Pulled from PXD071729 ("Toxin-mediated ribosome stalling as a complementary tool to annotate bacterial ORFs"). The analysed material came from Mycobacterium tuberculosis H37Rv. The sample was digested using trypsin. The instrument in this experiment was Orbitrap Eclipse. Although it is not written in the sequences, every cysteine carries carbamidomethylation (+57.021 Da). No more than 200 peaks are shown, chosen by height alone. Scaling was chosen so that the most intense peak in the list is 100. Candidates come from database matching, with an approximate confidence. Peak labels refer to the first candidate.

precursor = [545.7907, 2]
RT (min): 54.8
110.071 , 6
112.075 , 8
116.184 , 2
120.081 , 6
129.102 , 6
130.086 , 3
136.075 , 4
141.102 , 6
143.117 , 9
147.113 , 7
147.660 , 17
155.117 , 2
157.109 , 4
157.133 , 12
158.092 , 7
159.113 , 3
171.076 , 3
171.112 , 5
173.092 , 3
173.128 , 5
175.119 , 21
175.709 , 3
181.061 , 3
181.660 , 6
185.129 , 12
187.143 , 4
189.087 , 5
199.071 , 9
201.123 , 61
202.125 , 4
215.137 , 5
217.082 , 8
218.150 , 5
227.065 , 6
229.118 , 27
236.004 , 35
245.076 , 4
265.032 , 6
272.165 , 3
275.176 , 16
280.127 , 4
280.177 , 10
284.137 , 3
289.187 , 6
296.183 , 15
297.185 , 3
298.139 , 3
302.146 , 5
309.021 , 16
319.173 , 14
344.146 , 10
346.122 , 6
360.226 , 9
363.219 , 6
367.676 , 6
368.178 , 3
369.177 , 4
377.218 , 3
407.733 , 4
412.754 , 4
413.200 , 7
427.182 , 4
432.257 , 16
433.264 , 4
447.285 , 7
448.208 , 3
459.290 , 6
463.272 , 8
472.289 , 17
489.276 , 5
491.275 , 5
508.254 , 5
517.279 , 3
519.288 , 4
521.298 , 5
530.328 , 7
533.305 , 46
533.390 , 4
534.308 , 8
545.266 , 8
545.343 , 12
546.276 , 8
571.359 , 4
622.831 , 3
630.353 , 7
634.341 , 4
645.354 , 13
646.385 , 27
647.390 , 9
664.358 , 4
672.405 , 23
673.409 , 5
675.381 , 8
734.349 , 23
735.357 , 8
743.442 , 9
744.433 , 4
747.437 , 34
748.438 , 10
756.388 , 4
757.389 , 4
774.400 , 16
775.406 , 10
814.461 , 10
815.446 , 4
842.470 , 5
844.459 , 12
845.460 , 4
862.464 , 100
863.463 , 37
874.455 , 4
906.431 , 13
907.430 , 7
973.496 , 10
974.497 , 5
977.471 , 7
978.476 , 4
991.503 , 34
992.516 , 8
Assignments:
* 143.117 = int. LG-CO
* 157.109 = y1-H2O
* 158.092 = y1-NH3
* 171.112 = int. LG
* 175.119 = y1
* 187.143 = int. TL-CO
* 189.087 = int. DT-CO
* 199.071 = int. DT-H2O
* 201.123 = a2
* 202.125 = a2 iso1
* 215.137 = int. TL
* 217.082 = int. DT
* 227.065 = int. ED-H2O
* 229.118 = b2
* 245.076 = int. ED
* 302.146 = y3-NH3
* 319.173 = y3
* 344.146 = b3
* 346.122 = int. EDT
* 427.182 = b4-H2O
* 432.257 = y4
* 433.264 = y4 iso1
* 533.305 = y5
* 534.308 = y5 iso1
* 646.385 = y6
* 647.390 = y6 iso1
* 747.437 = y7
* 748.438 = y7 iso1
* 844.459 = y8-H2O
* 845.460 = y8-H2O iso1
* 862.464 = y8
* 863.463 = y8 iso1
* 973.496 = y9-H2O
* 974.497 = y9-H2O iso1
* 991.503 = y9
Peptide call: VEDTLTLGSR (prob. 99%)
Mods: none | Molecular formula: C45H79N13O18 | Theoretical neutral mass: 1089.5666 Da | Matched intensity: 48% | Bonds covered: 8 of 9 | Source protein: tRNA threonylcarbamoyladenosine biosynthesis protein TsaE (tsaE, P9WFS7) | Protein positions: 27-36 | Species: Mycobacterium tuberculosis | Stretches of unproven order: G8-S9